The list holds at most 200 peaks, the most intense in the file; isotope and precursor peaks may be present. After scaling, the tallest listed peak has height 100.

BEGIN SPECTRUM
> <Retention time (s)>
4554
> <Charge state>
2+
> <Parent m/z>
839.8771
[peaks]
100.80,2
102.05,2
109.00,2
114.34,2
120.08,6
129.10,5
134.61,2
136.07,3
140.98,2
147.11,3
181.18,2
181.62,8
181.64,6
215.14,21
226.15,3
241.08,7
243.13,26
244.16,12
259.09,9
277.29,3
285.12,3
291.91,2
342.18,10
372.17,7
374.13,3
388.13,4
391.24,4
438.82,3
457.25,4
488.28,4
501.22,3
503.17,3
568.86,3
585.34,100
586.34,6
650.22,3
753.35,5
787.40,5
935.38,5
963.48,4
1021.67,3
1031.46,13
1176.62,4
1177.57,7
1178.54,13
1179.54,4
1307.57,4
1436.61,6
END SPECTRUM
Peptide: IEEEFDESDPPFPK
Assignment confidence: 0.99
Modified residues: none; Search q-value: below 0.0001; Observed mass: 1677.740 Da; Order taken from the database: I1-E2, D6-E7, S8-D9
Identified fragments: 102.05 (E immonium); 120.08 (F immonium); 129.10 (y1-H2O); 147.11 (y1); 215.14 (a2); 226.15 (y2-H2O); 241.08 (EE-H2O internal); 243.13 (b2); 244.16 (y2); 259.09 (EE internal); 342.18 (PPF internal); 372.17 (b3); 388.13 (EEE internal); 391.24 (y3); 488.28 (y4); 501.22 (b4); 585.34 (y5); 586.34 (y5 iso1); 787.40 (y7); 1031.46 (y9); 1307.57 (y11); 1436.61 (y12)

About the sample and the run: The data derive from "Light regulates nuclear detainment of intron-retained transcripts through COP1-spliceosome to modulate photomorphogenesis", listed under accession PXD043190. Material from Arabidopsis thaliana was analysed. Experimental condition: genotype: DCS2 overexpression (YFP tag); treatment: immunoprecipitation bait DCS2 (YFP tag). enzyme=trypsin. MS2 spectra: HCD, acquired on Orbitrap Fusion.